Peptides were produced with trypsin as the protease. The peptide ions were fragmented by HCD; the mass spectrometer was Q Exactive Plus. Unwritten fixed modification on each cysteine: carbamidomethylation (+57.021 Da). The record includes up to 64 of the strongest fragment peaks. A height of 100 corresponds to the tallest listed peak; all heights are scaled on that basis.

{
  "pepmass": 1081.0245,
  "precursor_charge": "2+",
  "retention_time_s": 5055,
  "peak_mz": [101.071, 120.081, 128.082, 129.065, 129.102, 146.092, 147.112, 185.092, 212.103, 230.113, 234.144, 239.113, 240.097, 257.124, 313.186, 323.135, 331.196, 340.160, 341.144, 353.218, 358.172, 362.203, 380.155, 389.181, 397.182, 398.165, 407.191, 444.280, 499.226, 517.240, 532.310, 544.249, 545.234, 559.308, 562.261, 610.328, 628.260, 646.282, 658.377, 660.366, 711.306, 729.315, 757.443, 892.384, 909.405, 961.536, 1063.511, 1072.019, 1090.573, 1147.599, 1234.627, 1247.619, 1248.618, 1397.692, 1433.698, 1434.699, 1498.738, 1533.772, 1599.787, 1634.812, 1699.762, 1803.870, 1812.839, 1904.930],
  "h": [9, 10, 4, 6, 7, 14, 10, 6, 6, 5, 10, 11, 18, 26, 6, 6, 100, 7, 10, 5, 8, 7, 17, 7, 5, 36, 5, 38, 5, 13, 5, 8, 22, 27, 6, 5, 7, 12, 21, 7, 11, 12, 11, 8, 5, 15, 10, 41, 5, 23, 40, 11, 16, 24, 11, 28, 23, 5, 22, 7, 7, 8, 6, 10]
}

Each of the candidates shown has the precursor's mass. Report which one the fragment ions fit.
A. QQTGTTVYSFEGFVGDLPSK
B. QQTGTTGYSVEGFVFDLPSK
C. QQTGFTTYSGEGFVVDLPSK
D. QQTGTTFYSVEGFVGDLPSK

Select C (QQTGFTTYSGEGFVVDLPSK).

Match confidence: almost certain
Peak assignments:
331.196,y3
1072.019,prec-H2O^2
1234.627,y12
444.280,y4
398.165,b4-NH3
559.308,y5
257.124,b2
1397.692,y13
1147.599,y11
1498.738,y14
1599.787,y15
545.234,b5-NH3
658.377,y6
240.097,b2-NH3
961.536,y9
646.282,b6-NH3
239.113,b2-H2O
757.443,y7
147.112,y1
120.081,imm F
1904.930,y18
341.144,b3-NH3
234.144,y2
101.071,a1
1803.870,y17
358.172,b3
544.249,b5-H2O
129.102,y1-H2O
1699.762,b16-H2O
340.160,b3-H2O
313.186,y3-H2O
562.261,b5
185.092,int. PS
1812.839,b17-H2O
212.103,int. QT-H2O
397.182,b4-H2O
1090.573,y10
230.113,int. QT
909.405,b8-H2O
407.191,int. TGFT
Likely also present: ELGVQTVWGSNTDIGAAVGSAK/2 at m/z 1080.55, with y4 362.203, y6 532.310, y8 660.366, y14 1247.619, y15 1433.698